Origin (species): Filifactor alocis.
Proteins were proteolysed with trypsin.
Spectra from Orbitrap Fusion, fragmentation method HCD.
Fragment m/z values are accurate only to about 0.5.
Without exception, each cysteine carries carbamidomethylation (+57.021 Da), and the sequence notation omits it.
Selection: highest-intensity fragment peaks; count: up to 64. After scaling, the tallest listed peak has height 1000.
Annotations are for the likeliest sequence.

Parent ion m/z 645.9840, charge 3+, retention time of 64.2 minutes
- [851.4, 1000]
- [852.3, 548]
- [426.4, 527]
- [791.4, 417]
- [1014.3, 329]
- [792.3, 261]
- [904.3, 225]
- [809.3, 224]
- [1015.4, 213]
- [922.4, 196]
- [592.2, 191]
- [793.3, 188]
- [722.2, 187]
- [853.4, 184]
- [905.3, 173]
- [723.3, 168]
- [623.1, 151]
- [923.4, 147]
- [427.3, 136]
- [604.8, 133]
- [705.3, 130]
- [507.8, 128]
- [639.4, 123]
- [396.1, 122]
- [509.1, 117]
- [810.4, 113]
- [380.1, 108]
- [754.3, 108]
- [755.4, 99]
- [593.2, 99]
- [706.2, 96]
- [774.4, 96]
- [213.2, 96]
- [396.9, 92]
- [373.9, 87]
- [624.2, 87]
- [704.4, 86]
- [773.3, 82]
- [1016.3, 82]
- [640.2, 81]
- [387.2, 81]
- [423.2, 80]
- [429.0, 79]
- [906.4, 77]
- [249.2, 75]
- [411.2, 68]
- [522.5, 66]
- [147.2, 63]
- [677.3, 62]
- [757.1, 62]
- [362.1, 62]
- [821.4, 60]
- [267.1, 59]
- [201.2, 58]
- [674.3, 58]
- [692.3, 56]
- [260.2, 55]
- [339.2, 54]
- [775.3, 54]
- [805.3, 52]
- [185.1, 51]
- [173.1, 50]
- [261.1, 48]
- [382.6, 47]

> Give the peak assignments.
260.2 = y2, 423.2 = y3, 639.4 = y5, 754.3 = y6, 851.4 = y7, 426.4 = y7²⁺, 1014.3 = y8, 507.8 = y8²⁺, 267.1 = b2, 380.1 = b3, 623.1 = b5, 722.2 = b6, 809.3 = b7, 922.4 = b8, 592.2 = b10²⁺, 705.3 = y12-H2O²⁺ or b6-NH3, 904.3 = b8-H2O or y15²⁺, 810.4 = b7 M+1, 852.3 = y7 M+1, 923.4 = b8 M+1, 1015.4 = y8 M+1

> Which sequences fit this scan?
EHLENVSIYPDSEYIK
Match probability: 99%

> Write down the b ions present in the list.
b2, b3, b5, b6, b7, b8 and b10.

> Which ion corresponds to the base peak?
m/z 851.4: y7, the last 7 residues (PDSEYIK), charge 1+.

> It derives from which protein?
Histidinol-phosphate transaminase (HMPREF0389_00117, D6GRB2), residues 46 to 61.